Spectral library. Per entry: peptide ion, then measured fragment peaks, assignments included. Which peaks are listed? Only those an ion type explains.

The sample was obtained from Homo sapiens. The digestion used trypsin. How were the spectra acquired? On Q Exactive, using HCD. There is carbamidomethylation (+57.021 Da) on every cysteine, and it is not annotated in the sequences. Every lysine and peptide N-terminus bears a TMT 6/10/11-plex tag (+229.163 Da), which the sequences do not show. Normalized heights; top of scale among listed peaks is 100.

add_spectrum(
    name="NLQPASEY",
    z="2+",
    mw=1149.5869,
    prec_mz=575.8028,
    peaks={101.071: (7, "Q immonium"), 102.055: (15, "E immonium"), 136.076: (27, "Y immonium"), 182.082: (22, "y1"), 230.171: (39, "whole tag"), 238.119: (13, "internal PAS-H2O"), 256.130: (7, "internal PAS"), 293.113: (14, "y2-H2O"), 344.214: (43, "b1"), 429.303: (19, "a2"), 457.298: (51, "b2"), 557.361: (22, "a3"), 568.328: (5, "b3-NH3"), 585.357: (100, "b3"), 753.448: (9, "b5")}
)
Conf.: almost certain, 98%

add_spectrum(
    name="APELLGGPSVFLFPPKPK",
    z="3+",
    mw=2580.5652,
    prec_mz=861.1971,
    peaks={120.081: (42, "F immonium"), 227.102: (24, "internal PE"), 230.170: (93, "whole tag"), 273.212: (9, "a1"), 301.208: (16, "b1"), 340.187: (17, "internal PEL"), 376.276: (25, "y1"), 455.318: (9, "y2-H2O"), 464.324: (13, "y4 2+"), 473.329: (51, "y2"), 512.850: (69, "y5 2+"), 527.306: (13, "b3"), 552.370: (20, "internal PPK"), 586.384: (15, "y6 2+"), 640.389: (19, "b4"), 753.470: (34, "b5"), 810.494: (21, "b6"), 867.514: (40, "b7"), 927.642: (30, "y4"), 1024.692: (100, "y5"), 1033.594: (12, "b9-H2O"), 1150.670: (9, "b10"), 1171.758: (12, "y6")}
)
Conf.: almost certain, 99%

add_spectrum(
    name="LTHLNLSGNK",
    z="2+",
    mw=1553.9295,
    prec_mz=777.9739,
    peaks={110.072: (10, "H immonium"), 230.171: (100, "whole tag"), 315.260: (18, "a1"), 343.255: (24, "b1"), 376.276: (14, "y1"), 444.302: (20, "b2"), 547.344: (13, "y3"), 553.365: (10, "a3"), 581.363: (23, "b3"), 634.374: (23, "y4"), 694.452: (11, "b4"), 747.455: (15, "y5"), 769.464: (8, "precursor-NH3 2+"), 808.489: (13, "b5"), 861.502: (21, "y6"), 974.586: (15, "y7"), 1212.693: (9, "y9")}
)
Conf.: almost certain, 99%

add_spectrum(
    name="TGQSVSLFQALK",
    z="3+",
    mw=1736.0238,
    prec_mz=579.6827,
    peaks={101.071: (7, "Q immonium"), 120.081: (100, "F immonium"), 230.171: (63, "whole tag"), 276.135: (10, "internal FQ"), 376.276: (88, "y1"), 489.361: (57, "y2"), 516.297: (25, "b3"), 560.398: (53, "y3"), 585.318: (11, "b4-H2O"), 603.330: (36, "b4"), 671.430: (16, "y4-NH3"), 674.402: (10, "a5"), 688.457: (19, "y4"), 702.399: (22, "b5"), 771.421: (42, "b6-H2O"), 789.433: (48, "b6"), 835.527: (10, "y5"), 874.523: (9, "a7"), 884.499: (10, "b7-H2O"), 902.518: (22, "b7")}
)
Conf.: almost certain, 99%